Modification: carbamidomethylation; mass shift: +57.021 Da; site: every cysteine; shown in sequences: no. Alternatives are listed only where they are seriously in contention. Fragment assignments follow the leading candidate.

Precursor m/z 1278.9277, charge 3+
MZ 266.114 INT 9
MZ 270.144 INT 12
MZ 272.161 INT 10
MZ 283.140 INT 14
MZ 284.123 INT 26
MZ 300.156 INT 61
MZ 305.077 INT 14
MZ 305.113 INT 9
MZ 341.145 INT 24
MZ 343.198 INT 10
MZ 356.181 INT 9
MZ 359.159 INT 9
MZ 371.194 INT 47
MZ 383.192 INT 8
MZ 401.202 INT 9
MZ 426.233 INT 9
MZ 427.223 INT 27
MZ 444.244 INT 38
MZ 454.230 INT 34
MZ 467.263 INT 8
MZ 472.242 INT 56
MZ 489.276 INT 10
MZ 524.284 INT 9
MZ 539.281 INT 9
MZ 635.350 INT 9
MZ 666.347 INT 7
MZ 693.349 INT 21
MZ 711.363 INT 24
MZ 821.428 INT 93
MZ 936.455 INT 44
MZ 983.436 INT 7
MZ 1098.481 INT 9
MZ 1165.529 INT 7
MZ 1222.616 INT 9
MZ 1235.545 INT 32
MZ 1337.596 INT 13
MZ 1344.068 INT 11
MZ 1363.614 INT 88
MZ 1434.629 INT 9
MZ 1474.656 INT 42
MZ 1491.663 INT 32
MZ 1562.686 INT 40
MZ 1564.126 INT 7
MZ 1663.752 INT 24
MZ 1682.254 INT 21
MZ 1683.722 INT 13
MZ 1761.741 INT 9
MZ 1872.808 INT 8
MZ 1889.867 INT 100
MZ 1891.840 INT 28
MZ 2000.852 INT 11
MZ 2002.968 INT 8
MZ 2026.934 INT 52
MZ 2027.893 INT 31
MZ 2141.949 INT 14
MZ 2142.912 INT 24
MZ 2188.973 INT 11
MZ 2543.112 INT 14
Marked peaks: y4 = 489.28; y7 +GFQ = 821.43; y8 +D = 936.46; y11 +GGD = 1165.53; y13 +PT = 1363.61; y15 +GA = 1491.66; y17 +TA = 1663.75; y19 +PE = 1889.87; y20 +H = 2026.93; y21 +D = 2141.95; y30(2+) = 1562.69; y33(2+) +PAA = 1682.25; b3 +GLE = 300.16; b4 +A = 371.19; b5 +T = 472.24; b8 +PAA = 711.36; y15-NH3 = 1474.66; y19-NH3 = 1872.81; b5-H2O = 454.23; b8-H2O = 693.35; a3 = 272.16; a4 = 343.20; a5 = 444.24; int ATP = 270.14; int PAN = 283.14; int ETAG = 359.16; int PANIQ = 524.28
Peptide candidates:
1. GLEATPAAPANIQSWADDHPETAGAPTGGDDGFQSVQR | fairly high
PTMs: none
Error: +2.5 ppm
Matched intensity: 69%
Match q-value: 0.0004
Protein: YAG7-like dimerisation domain-containing protein (SMACR_08269, A0A8S8ZRD1)
Taxon: Sordaria macrospora
Observed mass: 3833.761 Da

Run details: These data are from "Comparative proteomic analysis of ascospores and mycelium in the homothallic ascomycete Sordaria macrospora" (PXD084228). Origin (species): Sordaria macrospora. Experimental condition: genotype: wild type; medium: SWG medium. For digestion, trypsin was used. Recorded with HCD fragmentation (instrument: Q Exactive HF).